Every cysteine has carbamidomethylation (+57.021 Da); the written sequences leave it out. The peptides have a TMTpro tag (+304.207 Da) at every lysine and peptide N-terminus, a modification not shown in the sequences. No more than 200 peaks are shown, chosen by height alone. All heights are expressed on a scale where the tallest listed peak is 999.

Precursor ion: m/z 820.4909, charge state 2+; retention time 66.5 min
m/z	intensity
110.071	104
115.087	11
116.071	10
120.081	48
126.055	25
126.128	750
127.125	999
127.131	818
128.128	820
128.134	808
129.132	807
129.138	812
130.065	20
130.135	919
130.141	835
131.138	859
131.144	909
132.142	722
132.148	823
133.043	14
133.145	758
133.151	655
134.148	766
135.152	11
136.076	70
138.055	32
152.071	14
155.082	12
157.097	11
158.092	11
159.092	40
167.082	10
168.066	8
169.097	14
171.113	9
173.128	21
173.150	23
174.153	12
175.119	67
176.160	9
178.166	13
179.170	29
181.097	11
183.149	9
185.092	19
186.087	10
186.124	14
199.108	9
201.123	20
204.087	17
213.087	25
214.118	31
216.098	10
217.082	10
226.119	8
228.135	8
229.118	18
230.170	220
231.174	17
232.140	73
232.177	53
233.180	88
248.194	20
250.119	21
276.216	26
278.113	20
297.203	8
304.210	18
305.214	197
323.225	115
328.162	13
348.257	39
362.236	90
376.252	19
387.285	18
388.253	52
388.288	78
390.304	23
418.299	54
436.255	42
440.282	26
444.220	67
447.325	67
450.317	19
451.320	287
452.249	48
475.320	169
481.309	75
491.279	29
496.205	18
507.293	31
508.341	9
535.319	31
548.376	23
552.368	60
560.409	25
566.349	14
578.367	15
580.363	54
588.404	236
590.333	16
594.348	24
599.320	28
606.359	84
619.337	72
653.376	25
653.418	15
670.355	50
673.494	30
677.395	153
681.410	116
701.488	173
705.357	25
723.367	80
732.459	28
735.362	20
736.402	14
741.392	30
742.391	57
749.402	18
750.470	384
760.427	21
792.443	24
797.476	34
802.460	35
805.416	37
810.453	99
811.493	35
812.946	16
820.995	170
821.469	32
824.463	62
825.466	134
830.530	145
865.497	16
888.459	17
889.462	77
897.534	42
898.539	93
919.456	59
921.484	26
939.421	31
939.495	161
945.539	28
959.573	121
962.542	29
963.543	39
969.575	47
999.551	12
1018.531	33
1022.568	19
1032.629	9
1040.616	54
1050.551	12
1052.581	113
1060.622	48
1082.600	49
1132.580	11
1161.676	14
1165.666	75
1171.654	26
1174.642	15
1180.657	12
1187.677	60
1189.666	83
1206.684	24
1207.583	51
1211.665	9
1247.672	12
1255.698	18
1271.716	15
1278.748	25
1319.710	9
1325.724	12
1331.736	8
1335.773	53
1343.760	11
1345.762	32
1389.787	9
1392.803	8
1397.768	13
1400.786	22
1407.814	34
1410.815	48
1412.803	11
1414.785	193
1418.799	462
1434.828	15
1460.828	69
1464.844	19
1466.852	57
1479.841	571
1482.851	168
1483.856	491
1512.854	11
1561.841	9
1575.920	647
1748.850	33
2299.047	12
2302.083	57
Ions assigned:
y1 +K 451.320
y2 +E 580.363
y3 +T 681.410
y4 +E 810.453
y5 +E 939.495
y6 +I 1052.581
y7 +L 1165.666
y8 +L 1278.748
b1 +G 362.236
b2 +L 475.320
b3 +L 588.404
b4 +I 701.488
b5 +E 830.530
b6 +E 959.573
b7 +T 1060.622
b8 +E 1189.666
y4-H2O 792.443
y5-H2O 921.484
b8-H2O 1171.654
a2 447.325
a3 560.409
a4 673.494
a7 1032.629
a8 1161.676
precursor-H2O 2+ 811.493
cleaved tag 305.214
reporter 126.128
reporter 127.125
reporter 127.131
reporter 128.128
reporter 128.134
reporter 129.132
reporter 129.138
reporter 130.135
reporter 130.141
reporter 131.138
reporter 131.144
reporter 132.142
reporter 132.148
reporter 133.145
reporter 133.151
reporter 134.148
reporter 135.152
Candidate: GLLIEETEK
Confidence in the match: confident
Mods: only the fixed ones
Formula: C61[13C]14H128N12[15N]4O23
Share of listed intensity explained: 66%
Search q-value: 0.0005
Source protein: Spectrin beta chain (Sptbn1, A6JQC5)
Position in protein: 1575-1583
Observed mass: 1638.967 Da
Peptide ends: one end was not made by the enzyme

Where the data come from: The sample is from Rattus norvegicus. The sample: material: hippocampus; time: young adult (8 weeks old at start); tmt mix: ethanol gavage and water gavage rats; fraction: 24. Enzyme used for proteolysis: trypsin. MS/MS acquired on Q Exactive HF.